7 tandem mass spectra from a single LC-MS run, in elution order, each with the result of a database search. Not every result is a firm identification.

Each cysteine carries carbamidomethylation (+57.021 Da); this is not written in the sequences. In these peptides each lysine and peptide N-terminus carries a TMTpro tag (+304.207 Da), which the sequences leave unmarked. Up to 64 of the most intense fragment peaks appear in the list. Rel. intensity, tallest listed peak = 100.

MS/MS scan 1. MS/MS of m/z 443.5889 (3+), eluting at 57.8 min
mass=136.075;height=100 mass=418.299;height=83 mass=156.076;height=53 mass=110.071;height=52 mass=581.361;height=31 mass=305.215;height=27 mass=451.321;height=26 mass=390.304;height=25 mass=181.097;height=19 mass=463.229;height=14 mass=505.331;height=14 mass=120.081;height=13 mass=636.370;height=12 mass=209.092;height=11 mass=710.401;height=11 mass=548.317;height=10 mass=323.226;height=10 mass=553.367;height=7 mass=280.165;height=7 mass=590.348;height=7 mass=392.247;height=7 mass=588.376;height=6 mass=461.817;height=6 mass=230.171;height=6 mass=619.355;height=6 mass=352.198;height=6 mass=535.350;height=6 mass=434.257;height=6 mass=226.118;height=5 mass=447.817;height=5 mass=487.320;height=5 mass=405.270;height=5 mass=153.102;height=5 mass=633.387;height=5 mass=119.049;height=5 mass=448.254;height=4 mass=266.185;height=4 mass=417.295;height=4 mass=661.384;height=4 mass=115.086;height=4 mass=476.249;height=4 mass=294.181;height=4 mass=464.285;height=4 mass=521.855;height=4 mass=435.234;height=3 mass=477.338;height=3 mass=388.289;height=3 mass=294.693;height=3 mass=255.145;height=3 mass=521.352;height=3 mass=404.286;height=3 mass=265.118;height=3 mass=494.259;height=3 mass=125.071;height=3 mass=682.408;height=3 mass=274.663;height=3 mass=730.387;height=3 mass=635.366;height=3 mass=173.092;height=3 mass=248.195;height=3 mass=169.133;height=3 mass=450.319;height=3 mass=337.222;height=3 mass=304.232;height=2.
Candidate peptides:
1. LYEALT[Dehydrated]PVH (high)
Observed mass: 1327.745 Da
Interpreted peaks: 110.071 -> Imm-H; 136.075 -> Imm-Y; 153.102 -> int(T[Dehydrated]P-CO); 156.076 -> y1; 181.097 -> int(T[Dehydrated]P); 255.145 -> y2; 274.663 -> y5 2+; 280.165 -> int(T[Dehydrated]PV); 294.181 -> int(LT[Dehydrated]P); 305.215 -> cleaved tag; 352.198 -> y3; 390.304 -> a1; 418.299 -> b1; 435.234 -> y4; 548.317 -> y5; 553.367 -> a2; 581.361 -> b2; 619.355 -> y6; 682.408 -> a3; 710.401 -> b3; 730.387 -> y7-H2O

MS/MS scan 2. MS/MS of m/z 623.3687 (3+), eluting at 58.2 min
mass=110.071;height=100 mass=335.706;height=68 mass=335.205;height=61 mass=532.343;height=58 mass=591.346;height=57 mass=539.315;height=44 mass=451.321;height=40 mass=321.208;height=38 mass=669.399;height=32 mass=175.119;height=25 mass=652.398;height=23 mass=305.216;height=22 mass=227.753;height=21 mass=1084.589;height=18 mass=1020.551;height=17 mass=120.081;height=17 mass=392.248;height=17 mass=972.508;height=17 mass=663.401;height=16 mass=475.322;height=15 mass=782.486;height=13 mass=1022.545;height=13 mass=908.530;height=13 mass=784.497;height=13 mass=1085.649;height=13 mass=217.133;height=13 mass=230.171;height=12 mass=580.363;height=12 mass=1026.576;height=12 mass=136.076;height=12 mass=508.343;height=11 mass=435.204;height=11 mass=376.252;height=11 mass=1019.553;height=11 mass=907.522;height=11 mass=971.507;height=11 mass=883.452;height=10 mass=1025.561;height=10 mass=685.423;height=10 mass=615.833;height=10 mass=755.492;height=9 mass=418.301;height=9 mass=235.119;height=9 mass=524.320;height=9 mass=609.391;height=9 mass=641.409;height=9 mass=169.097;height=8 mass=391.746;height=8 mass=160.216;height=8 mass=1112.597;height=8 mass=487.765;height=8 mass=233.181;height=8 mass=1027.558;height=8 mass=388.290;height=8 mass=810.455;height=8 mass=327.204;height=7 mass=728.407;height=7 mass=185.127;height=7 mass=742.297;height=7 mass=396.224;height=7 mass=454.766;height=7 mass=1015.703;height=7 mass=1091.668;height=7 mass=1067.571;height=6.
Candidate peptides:
1. AVGHLIPFM[Oxidation]EK at M+2 (very high)
Observed mass: 1867.084 Da (M+2 peak)
Interpreted peaks: 110.071 -> Imm-H; 120.081 -> Imm-F; 305.216 -> cleaved tag; 335.205 -> b4 2+; 335.706 -> b4 2+ isotope; 376.252 -> b1; 391.746 -> b5 2+; 392.248 -> b5 2+ isotope; 451.321 -> y1; 475.322 -> b2; 532.343 -> b3; 580.363 -> y2; 641.409 -> a4; 663.401 -> y3-CH4SO; 669.399 -> b4; 782.486 -> b5; 907.522 -> y5-CH4SO; 908.530 -> y5-CH4SO isotope; 971.507 -> y5; 972.508 -> y5 isotope; 1067.571 -> y6-NH3; 1084.589 -> y6

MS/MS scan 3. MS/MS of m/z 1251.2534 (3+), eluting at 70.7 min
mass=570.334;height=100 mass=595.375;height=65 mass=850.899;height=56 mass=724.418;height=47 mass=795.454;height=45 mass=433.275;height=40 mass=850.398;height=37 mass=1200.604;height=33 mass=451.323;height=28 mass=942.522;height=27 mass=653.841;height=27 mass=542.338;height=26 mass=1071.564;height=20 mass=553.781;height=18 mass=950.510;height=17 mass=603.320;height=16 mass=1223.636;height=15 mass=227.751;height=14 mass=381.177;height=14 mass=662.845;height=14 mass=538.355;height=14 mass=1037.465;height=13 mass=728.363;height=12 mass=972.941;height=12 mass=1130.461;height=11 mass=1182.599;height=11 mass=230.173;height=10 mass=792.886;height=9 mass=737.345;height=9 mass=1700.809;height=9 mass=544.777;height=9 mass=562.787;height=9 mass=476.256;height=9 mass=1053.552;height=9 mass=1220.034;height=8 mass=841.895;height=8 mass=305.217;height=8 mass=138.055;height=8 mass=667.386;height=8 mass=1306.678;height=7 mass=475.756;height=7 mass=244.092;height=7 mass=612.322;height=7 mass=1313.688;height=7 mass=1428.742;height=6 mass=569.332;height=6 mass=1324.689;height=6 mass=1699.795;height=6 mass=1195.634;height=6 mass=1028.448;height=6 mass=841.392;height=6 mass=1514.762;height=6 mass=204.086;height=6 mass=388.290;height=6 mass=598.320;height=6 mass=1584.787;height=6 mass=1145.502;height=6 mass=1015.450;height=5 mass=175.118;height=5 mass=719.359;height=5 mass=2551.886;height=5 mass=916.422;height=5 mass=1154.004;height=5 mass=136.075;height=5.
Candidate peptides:
1. QHPPADSSVTMEDMNEYSNIEEFAEGSK at M+1 (high)
Observed mass: 3750.738 Da (M+1 peak)
Interpreted peaks: 136.075 -> Imm-Y; 244.092 -> int(NE); 305.217 -> cleaved tag; 381.177 -> int(PPAD); 433.275 -> b1; 451.323 -> y1; 475.756 -> b6 2+; 476.256 -> b6 2+ isotope; 538.355 -> y2; 542.338 -> a2; 553.781 -> b8-H2O 2+; 562.787 -> b8 2+; 570.334 -> b2; 595.375 -> y3; 603.320 -> b9-H2O 2+; 612.322 -> b9 2+; 653.841 -> b10-H2O 2+; 662.845 -> b10 2+; 667.386 -> b3; 719.359 -> b11-H2O 2+; 724.418 -> y4; 728.363 -> b11 2+; 792.886 -> b12 2+; 795.454 -> y5; 841.392 -> b13-H2O 2+; 841.895 -> b13-NH3 2+; 850.398 -> b13 2+; 850.899 -> b13 2+ isotope; 942.522 -> y6; 950.510 -> b6; 972.941 -> b15 2+; 1028.448 -> b16-H2O 2+; 1037.465 -> b16 2+; 1053.552 -> y7-H2O; 1071.564 -> y7; 1154.004 -> b18-NH3 2+; 1182.599 -> y8-H2O; 1195.634 -> a9; 1200.604 -> y8; 1223.636 -> b9; 1306.678 -> b10-H2O; 1313.688 -> y9; 1324.689 -> b10; 1514.762 -> y11; 1699.795 -> b13; 1700.809 -> b13 isotope

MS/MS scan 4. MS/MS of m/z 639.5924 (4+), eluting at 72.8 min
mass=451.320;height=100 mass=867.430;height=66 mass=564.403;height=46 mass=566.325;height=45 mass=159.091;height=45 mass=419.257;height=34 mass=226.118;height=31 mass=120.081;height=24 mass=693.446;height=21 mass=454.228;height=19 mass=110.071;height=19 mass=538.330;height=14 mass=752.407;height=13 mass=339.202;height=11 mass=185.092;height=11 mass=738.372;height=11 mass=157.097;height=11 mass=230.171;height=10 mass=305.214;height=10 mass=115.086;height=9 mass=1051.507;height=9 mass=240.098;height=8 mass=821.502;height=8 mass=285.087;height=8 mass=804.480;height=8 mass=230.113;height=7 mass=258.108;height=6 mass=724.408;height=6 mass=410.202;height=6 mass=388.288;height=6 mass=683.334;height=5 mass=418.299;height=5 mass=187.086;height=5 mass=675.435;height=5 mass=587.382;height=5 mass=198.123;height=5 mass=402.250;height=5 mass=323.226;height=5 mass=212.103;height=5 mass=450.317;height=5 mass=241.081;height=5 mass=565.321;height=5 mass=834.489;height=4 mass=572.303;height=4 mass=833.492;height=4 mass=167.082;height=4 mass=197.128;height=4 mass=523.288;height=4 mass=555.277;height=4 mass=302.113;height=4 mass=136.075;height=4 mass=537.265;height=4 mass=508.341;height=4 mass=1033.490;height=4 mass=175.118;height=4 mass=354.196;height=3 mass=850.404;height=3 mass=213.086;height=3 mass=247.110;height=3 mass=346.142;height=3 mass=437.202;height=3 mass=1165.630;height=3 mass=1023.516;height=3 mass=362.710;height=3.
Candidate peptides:
1. NFWDPSPQLDTQQEIK at M+1 (very high)
Observed mass: 2554.340 Da (M+1 peak)
Interpreted peaks: 120.081 -> Imm-F; 157.097 -> int(PS-CO); 159.091 -> Imm-W; 167.082 -> int(PS-H2O); 185.092 -> int(PS); 198.123 -> int(PQ-CO); 212.103 -> int(TQ-H2O); 213.086 -> int(DP); 226.118 -> int(PQ); 230.113 -> int(TQ); 240.098 -> int(QE-H2O); 258.108 -> int(QE); 302.113 -> int(WD); 305.214 -> cleaved tag; 339.202 -> int(PQL); 402.250 -> y4-H2O 2+; 410.202 -> int(PSPQ); 419.257 -> b1; 451.320 -> y1; 454.228 -> int(PQLD); 523.288 -> int(PSPQL); 538.330 -> a2; 555.277 -> int(PQLDT); 564.403 -> y2; 566.325 -> b2; 675.435 -> y3-H2O; 683.334 -> int(PQLDTQ); 693.446 -> y3; 724.408 -> a3; 752.407 -> b3; 804.480 -> y4-NH3; 821.502 -> y4; 850.404 -> b4-NH3; 867.430 -> b4; 1023.516 -> a6; 1051.507 -> b6; 1165.630 -> y7

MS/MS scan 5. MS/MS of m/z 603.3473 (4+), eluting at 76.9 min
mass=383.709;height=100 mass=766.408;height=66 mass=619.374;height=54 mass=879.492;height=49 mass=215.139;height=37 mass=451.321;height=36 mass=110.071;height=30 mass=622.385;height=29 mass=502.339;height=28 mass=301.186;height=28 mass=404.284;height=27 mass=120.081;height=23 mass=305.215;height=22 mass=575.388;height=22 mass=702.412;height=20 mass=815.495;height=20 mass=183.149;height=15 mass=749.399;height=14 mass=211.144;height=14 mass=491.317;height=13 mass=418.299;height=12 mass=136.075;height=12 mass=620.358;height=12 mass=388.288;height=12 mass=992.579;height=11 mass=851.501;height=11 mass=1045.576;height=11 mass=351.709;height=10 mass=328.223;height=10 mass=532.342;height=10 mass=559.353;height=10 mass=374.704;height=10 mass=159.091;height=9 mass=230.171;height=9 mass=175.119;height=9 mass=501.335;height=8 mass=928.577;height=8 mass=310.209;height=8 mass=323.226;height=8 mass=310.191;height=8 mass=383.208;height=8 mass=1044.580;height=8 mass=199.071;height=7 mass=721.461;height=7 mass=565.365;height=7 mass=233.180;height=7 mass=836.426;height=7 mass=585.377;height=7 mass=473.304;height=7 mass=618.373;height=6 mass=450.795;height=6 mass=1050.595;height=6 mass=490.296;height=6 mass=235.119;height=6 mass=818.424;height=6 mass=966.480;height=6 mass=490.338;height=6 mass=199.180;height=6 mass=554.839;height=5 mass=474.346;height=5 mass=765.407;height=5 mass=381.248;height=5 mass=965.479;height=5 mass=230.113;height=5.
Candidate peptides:
1. VSEESETQPLVALVGNK at M+2 (very high)
Observed mass: 2409.360 Da (M+2 peak)
Interpreted peaks: 305.215 -> cleaved tag; 404.284 -> b1; 451.321 -> y1; 473.304 -> b2-H2O; 491.317 -> b2; 565.365 -> y2; 620.358 -> b3; 622.385 -> y3; 721.461 -> y4; 749.399 -> b4; 818.424 -> b5-H2O; 965.479 -> b6; 966.480 -> b6 isotope

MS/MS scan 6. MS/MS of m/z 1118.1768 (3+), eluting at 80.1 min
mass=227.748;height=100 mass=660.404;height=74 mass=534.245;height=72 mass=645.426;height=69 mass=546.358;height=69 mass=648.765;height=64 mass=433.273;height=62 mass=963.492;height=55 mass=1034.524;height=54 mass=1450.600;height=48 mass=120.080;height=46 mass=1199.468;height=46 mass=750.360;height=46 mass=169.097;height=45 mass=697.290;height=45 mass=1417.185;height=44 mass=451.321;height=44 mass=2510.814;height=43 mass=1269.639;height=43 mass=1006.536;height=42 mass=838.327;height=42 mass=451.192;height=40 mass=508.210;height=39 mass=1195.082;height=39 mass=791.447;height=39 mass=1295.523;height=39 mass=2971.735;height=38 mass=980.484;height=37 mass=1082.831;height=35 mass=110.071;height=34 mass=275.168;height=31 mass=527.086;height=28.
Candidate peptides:
1. GAINMGDAFSPAPAGNQGPPPMMGMN[Deamidated]MNNR at M+2 (low)
2. GAINMGDAFSPAPAGN[Deamidated]QGPPPMMGMNMNNR at M+2 (very low)
Observed mass: 3351.509 Da (M+2 peak)
Interpreted peaks under the best match: 120.080 -> Imm-F; 433.273 -> b2; 534.245 -> y4; 546.358 -> b3; 660.404 -> b4; 791.447 -> b5; 963.492 -> b7; 1006.536 -> a8; 1034.524 -> b8; 1450.600 -> y28-H2O 2+

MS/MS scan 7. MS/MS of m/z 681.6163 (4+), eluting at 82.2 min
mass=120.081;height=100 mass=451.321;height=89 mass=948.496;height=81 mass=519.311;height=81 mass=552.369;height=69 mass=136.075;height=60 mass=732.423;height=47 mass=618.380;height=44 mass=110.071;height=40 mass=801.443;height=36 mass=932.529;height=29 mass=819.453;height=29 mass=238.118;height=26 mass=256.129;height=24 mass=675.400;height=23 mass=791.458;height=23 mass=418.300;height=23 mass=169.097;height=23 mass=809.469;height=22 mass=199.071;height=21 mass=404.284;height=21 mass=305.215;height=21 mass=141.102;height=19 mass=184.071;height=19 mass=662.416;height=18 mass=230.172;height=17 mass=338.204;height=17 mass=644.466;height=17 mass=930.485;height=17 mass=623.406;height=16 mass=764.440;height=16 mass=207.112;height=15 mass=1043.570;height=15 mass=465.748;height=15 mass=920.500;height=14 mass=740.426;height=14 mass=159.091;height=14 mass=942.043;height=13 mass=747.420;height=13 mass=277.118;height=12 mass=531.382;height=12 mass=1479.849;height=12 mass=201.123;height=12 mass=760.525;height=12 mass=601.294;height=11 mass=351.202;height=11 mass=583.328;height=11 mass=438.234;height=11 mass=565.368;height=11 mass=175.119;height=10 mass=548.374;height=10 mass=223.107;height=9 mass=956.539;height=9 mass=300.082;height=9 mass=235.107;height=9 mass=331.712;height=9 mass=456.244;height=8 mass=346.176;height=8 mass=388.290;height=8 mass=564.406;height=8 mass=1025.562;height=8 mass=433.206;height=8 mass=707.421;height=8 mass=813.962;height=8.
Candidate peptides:
1. VDVGGSEPASLSYLSFEGATK at M+1 (very high)
Observed mass: 2722.436 Da (M+1 peak)
Interpreted peaks: 120.081 -> Imm-F; 136.075 -> Imm-Y; 141.102 -> int(PA-CO); 169.097 -> int(PA); 201.123 -> int(SL); 207.112 -> int(SF-CO); 235.107 -> int(SF); 238.118 -> int(PAS-H2O); 256.129 -> int(PAS); 277.118 -> int(FE); 305.215 -> cleaved tag; 331.712 -> y4-H2O 2+; 404.284 -> b1; 451.321 -> y1; 456.244 -> int(PASLS); 519.311 -> b2; 552.369 -> y2; 618.380 -> b3; 623.406 -> y3; 662.416 -> y4-H2O; 675.400 -> b4; 732.423 -> b5; 791.458 -> y5-H2O; 801.443 -> b6-H2O; 809.469 -> y5; 819.453 -> b6; 920.500 -> a7; 930.485 -> b7-H2O; 948.496 -> b7; 956.539 -> y6; 1025.562 -> y7-H2O; 1043.570 -> y7

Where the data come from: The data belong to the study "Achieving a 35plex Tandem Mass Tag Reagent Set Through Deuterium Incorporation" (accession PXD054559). This one is from Homo sapiens. Sample details: material: cells. Digestion was done with trypsin. Dissociation method: HCD.